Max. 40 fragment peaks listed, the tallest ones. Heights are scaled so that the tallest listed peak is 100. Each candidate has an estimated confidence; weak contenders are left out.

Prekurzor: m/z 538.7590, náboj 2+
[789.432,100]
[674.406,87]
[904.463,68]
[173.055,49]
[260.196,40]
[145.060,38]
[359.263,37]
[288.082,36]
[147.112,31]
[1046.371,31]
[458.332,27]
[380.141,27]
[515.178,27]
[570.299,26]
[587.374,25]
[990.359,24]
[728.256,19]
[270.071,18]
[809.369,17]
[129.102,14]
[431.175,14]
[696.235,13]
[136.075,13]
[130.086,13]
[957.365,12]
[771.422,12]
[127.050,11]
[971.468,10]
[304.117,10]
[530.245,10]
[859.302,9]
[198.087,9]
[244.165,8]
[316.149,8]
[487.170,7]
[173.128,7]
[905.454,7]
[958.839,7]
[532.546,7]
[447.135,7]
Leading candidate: DGDDSEVVLK
Confidence in the match: firm
Mods: none
Molecular formula: C44H73N11O20
Calculated monoisotopic mass: 1075.5033 Da
Precursor mass error: +0.1 ppm
Explained intensity: 68%
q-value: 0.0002
Matched peaks: y1-18 at 129.102, y1-17 at 130.086, a2 at 145.060, y1 at 147.112, b2 at 173.055, y2 at 260.196, b3-18 at 270.071, b3 at 288.082, int. SEV at 316.149, y3 at 359.263, int. DSEV at 431.175, int. DDSE at 447.135, y4 at 458.332, parent-17^2 at 530.245, y5 at 587.374, y6 at 674.406, y7-18 at 771.422, y7 at 789.432, y8 at 904.463

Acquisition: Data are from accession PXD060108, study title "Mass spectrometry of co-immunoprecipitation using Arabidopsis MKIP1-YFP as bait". Source species: Arabidopsis thaliana. The sample: strain: Col-0; extract: anti-YFP co-immunoprecipitate. enzyme=trypsin. Acquisition was done on Q Exactive. Fragment m/z values are singly charged equivalents where a charge could be assigned, and as recorded otherwise.